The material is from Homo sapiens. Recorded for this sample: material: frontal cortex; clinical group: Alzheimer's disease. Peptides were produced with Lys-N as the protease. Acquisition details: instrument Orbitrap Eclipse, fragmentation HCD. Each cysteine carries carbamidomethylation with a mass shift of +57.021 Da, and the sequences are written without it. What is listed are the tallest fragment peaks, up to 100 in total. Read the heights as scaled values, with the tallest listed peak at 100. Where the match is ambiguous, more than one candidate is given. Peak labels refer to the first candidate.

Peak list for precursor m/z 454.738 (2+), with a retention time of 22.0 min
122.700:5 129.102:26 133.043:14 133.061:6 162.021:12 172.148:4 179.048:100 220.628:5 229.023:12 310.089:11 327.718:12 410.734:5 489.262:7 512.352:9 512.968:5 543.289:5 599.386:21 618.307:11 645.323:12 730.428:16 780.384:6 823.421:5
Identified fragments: {"y1": 179.048, "y2": 310.089, "b5": 512.352, "b6": 599.386, "b7": 730.428, "imm. C(cam)": 133.043}
Top candidate: KKAALSMC
Estimated confidence: 0.99
Modified residues: only the fixed ones
Elemental formula: C37H69N11O11S2
Calculated monoisotopic mass: 907.4619 Da
Explained intensity: 55%
Bond coverage: 3 of 7
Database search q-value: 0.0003
Protein match: Prostaglandin-H2 D-isomerase (PTGDS, P41222)
Organism: Homo sapiens
Neutral mass: 907.461 Da